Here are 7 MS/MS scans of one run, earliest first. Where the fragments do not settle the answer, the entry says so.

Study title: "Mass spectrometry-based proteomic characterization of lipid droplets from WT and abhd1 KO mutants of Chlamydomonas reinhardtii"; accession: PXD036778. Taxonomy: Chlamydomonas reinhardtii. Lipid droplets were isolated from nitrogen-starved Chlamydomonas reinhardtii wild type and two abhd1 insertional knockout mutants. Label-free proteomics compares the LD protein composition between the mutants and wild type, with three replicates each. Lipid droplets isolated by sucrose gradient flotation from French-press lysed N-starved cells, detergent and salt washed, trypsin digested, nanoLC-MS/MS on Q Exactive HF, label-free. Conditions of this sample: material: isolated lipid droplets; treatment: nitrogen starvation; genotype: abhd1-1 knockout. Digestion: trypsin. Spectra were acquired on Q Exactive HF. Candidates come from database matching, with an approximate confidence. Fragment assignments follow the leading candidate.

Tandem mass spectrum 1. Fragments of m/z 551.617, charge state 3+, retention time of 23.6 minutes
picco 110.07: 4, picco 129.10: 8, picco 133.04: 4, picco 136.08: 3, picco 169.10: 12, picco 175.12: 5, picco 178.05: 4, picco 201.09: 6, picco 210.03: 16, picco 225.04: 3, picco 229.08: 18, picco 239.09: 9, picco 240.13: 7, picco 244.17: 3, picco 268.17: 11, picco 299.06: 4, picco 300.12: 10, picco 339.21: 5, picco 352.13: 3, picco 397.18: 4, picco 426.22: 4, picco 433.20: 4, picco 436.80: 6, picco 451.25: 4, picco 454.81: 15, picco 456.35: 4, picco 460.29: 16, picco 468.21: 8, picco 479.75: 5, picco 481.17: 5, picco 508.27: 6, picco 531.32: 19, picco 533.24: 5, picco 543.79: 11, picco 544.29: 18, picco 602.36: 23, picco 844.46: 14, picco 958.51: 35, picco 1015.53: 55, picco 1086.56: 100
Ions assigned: y1-H2O = 129.10; int. AP = 169.10; a2 = 201.09; b2 = 229.08; int. APA = 240.13; int. PAV = 268.17; b3 = 300.12; b4 = 397.18; y12 2+ = 451.25; y5 = 460.29; b5 = 468.21; y13 2+ = 479.75; y14 2+ = 508.27; y6 = 531.32; y15 2+ = 543.79; y7 = 602.36; y11 = 844.46; y13 = 958.51; y14 = 1015.53; y15 = 1086.56
Rank 1: [Acetyl]-ADAPAVAGGGGGGAAAGAGKK, 0.80
Observed mass: 1651.829 Da

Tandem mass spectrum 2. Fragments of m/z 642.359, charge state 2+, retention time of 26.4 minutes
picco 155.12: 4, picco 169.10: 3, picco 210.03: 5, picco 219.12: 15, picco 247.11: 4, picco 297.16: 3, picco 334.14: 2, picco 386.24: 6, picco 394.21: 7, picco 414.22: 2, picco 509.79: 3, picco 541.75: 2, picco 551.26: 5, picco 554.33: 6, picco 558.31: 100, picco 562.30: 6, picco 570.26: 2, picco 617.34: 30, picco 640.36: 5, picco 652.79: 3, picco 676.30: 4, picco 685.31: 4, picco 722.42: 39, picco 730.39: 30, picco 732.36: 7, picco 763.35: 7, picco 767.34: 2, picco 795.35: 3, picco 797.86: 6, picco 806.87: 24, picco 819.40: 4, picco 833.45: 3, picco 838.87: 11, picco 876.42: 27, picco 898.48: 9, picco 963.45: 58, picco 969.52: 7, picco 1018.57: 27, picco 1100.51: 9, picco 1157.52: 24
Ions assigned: b2 = 169.10; int. PAQ = 297.16; y4 = 386.24; int. PPAQ = 394.21; y11 2+ = 509.79; y6 = 554.33; y12 2+ = 558.31; b6 = 562.30; y8 = 722.42; b8 = 730.39; y9-NH3 = 833.45; b10 = 898.48; y11 = 1018.57
Rank 1: PAPPAQPAPAPAAK, 0.85
Modifications: none; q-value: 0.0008; Protein: Gliding motility related CaM kinase (CHLRE_16g665364v5, Q6V8K6); Observed mass: 1282.703 Da

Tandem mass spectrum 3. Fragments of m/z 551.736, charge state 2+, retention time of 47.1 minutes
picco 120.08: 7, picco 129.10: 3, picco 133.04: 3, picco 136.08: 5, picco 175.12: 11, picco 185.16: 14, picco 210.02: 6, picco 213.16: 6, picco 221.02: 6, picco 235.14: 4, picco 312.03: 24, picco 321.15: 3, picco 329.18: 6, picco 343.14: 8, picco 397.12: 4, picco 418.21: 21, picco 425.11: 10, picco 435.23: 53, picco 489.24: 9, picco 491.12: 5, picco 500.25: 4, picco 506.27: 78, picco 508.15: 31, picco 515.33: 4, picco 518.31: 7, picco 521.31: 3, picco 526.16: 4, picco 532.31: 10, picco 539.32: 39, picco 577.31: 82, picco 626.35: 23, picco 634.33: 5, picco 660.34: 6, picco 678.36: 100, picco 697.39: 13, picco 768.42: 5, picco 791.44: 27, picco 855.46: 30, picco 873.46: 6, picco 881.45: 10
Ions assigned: imm(C(cam)) = 133.04; imm(Y) = 136.08; y1 = 175.12; b2 = 312.03; y2-NH3 = 321.15; a3 = 397.12; y3-NH3 = 418.21; b3 = 425.11; y3 = 435.23; y4-NH3 = 489.24; y4 = 506.27; b4-H2O = 508.15; b4 = 526.16; y5 = 577.31; y6-H2O = 660.34; y6 = 678.36; y7 = 791.44
Rank 1: C[Trioxidation]C[Carbamidomethyl]ITAAPYR, 0.90
Modifications: trioxidation on C1 and carbamidomethylation on C2; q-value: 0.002; Observed mass: 1101.457 Da

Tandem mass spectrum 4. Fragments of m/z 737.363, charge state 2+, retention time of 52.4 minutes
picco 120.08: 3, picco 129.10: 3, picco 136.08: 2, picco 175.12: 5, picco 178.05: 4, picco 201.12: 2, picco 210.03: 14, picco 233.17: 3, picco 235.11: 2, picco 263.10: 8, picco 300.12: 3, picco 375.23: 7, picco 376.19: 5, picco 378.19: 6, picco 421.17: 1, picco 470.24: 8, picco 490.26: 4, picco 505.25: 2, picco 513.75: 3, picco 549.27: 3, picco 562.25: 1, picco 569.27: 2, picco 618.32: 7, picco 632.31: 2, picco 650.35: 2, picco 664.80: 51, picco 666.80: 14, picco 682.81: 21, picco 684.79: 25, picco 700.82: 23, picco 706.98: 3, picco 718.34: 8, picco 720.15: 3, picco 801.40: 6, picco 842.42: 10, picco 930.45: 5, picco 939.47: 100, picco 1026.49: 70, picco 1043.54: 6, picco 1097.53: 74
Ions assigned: imm(F) = 120.08; y1 = 175.12; int. SL = 201.12; a2 = 235.11; b2 = 263.10; y3 = 375.23; b3 = 376.19; y6 2+ = 378.19; y8 2+ = 470.24; y4 = 490.26; y9-NH3 2+ = 505.25; y9 2+ = 513.75; y10 2+ = 549.27; y5 = 618.32; b7 = 718.34; y7 = 842.42; y8 = 939.47; y9 = 1026.49; y10 = 1097.53
Rank 1: FDIASPSHQDSLR with an M+1 precursor, 0.99
Modifications: none; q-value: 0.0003; Protein: ELMO domain-containing protein (CHLRE_12g557252v5, A0A2K3D5R4); Observed mass: 1472.711 Da (M+1 peak)

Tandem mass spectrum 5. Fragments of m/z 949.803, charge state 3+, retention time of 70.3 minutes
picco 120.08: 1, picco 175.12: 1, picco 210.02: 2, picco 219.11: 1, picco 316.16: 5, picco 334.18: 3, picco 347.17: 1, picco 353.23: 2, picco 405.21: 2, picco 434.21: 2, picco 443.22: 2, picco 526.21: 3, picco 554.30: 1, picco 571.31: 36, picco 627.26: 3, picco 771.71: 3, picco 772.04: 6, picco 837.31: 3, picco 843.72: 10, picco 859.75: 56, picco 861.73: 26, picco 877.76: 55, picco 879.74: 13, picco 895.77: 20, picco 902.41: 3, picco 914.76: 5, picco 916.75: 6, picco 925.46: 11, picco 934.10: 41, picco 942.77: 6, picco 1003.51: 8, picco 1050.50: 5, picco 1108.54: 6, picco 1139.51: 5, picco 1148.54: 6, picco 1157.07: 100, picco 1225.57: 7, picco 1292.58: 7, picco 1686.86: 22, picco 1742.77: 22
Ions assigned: imm(F) = 120.08; b3-H2O = 316.16; b3 = 334.18; int. FAQ = 347.17; b4 = 405.21; int. PPDTD = 526.21; y5 = 571.31; int. PPDTDT = 627.26; y20 2+ = 1108.54; y21-NH3 2+ = 1148.54; y21 2+ = 1157.07; y15 = 1686.86
Rank 1: VSFAQPPDTDTPGFVEENKSKPPETK with an M+2 precursor, 0.60
Observed mass: 2846.387 Da (M+2 peak)

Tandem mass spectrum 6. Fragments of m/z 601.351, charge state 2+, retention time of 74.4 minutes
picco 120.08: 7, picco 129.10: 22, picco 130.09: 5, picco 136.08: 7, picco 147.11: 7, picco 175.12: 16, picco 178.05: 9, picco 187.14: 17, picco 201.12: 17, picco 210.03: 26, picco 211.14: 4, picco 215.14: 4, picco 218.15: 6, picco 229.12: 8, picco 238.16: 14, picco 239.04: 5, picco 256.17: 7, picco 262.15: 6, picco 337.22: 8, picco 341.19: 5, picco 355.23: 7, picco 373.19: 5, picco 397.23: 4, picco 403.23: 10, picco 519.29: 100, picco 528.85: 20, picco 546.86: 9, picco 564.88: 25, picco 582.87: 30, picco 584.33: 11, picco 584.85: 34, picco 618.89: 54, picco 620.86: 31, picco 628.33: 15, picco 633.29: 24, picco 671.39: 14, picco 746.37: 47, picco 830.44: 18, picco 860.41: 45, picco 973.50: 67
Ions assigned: imm(F) = 120.08; y1-H2O = 129.10; y1-NH3 = 130.09; y1 = 147.11; y2-NH3 = 201.12; y2 = 218.15; b2-H2O = 238.16; b2 = 256.17; b3-H2O = 337.22; b3 = 355.23; int. PGFA = 373.19; y5 = 519.29; b5 = 584.33; y8-NH3 = 830.44
Rank 1: [Formyl]-VKVQTVPGFAK, 0.80; VK[Formyl]VQTVPGFAK, 0.05
Positional isomers that this scan does not fully resolve.
Protein: CR057 protein (CHLRE_03g172300v5, Q84X74); Observed mass: 1200.687 Da

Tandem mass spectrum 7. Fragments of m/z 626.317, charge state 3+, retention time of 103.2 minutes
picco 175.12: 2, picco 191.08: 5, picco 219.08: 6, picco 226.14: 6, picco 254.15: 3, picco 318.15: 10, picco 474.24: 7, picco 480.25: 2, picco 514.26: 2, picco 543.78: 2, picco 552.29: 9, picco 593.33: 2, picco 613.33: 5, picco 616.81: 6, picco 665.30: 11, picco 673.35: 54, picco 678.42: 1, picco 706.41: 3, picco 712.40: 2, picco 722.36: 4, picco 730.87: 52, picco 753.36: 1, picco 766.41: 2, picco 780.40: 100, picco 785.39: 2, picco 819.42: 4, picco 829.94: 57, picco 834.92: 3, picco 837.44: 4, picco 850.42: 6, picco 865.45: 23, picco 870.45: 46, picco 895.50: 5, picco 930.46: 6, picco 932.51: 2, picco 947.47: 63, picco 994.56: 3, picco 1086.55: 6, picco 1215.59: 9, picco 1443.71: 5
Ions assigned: y1 = 175.12; a2 = 191.08; b2 = 219.08; b3-CH4SO = 254.15; b3 = 318.15; y8 2+ = 474.24; b9 2+ = 514.26; y9-NH3 2+ = 543.78; y9 2+ = 552.29; y10 2+ = 616.81; y5-NH3 = 665.30; y11 2+ = 673.35; y12-NH3 2+ = 722.36; y12 2+ = 730.87; y6 = 753.36; y13 2+ = 780.40; y14 2+ = 829.94; y7 = 850.42; y15 2+ = 865.45; y8 = 947.47; y9-NH3 = 1086.55; y10-NH3 = 1215.59; y12-NH3 = 1443.71
Rank 1: M[Oxidation]AVVDLERPPAW[Dioxidation]FAAR, 0.85
Modifications: oxidation on M1 and dioxidation on W12; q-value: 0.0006; Protein: DUF1365-domain-containing protein (CHLRE_06g269300v5, A0A2K3DN87); Observed mass: 1875.929 Da